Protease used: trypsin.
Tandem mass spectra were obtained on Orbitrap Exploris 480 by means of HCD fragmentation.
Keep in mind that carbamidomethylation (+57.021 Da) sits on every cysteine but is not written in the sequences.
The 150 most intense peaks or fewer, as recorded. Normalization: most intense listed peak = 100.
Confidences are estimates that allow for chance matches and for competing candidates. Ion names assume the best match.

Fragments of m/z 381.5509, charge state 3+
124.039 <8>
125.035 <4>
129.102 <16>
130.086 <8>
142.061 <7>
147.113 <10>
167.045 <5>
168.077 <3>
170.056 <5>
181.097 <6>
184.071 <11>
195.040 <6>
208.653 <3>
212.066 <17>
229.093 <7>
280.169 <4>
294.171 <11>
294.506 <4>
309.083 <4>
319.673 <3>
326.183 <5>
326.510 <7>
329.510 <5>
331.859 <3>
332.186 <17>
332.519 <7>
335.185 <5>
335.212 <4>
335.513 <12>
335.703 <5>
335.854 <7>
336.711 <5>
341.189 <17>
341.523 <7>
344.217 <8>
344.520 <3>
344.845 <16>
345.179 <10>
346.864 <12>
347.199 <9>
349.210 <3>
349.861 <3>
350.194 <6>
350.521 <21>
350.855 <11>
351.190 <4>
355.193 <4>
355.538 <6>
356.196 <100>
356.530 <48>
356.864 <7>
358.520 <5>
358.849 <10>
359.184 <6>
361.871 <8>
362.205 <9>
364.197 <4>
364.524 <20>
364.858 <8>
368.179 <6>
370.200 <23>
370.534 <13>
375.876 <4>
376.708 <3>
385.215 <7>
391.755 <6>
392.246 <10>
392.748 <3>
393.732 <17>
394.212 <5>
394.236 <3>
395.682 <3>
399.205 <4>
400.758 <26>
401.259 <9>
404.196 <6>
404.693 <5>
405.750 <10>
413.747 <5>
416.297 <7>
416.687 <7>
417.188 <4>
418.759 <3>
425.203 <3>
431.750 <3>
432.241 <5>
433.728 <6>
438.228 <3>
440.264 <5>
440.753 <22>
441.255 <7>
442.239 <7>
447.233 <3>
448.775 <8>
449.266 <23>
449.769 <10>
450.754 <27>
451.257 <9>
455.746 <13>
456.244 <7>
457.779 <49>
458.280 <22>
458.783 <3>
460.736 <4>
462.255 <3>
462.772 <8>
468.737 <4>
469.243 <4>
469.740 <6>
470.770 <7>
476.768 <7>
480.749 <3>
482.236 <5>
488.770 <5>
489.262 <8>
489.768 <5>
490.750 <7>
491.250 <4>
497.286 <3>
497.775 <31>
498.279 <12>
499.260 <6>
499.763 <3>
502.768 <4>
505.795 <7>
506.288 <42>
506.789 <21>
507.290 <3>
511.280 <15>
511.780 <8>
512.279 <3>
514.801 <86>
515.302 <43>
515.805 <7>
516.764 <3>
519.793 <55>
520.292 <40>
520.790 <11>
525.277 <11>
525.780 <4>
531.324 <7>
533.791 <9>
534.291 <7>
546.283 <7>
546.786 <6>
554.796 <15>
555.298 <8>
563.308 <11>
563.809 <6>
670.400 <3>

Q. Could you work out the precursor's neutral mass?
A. 1141.631 Da; that is (m/z − 1.00728) times 3.

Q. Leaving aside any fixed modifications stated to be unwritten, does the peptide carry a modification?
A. No, nothing to report.

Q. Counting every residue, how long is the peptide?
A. The peptide has 9 residues.

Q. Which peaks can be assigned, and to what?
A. y1-H2O at 129.102; y1-NH3 at 130.086; y1 at 147.113; y3 2+ at 208.653; b2-NH3 at 212.066; b2 at 229.093; y5-H2O 2+ at 335.212; y5-NH3 2+ at 335.703; y5 2+ at 344.217; precursor-NH3 3+ at 375.876; y6-H2O 2+ at 391.755; y6-NH3 2+ at 392.246; y6-NH3 2+ iso1 at 392.748; y6 2+ at 400.758; y6 2+ iso1 at 401.259; y3 at 416.297; y7-H2O 2+ at 448.775; y7-NH3 2+ at 449.266; y7-NH3 2+ iso1 at 449.769; y7 2+ at 457.779; y7 2+ iso1 at 458.280; y7 2+ iso2 at 458.783; NNLR internal at 498.279; NLRD internal at 499.260; y8-H2O 2+ at 505.795; y8-NH3 2+ at 506.288; y8-NH3 2+ iso1 at 506.789; y8-NH3 2+ iso2 at 507.290; y8 2+ at 514.801; y8 2+ iso1 at 515.302; y8 2+ iso2 at 515.805; y4 at 531.324; y5-NH3 at 670.400

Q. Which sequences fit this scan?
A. NNNLRDRIK (99%)

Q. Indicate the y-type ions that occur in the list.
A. y1, y3, y4, y5, y6, y7 and y8.

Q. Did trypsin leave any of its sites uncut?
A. 2, C-terminal to R5 and R7.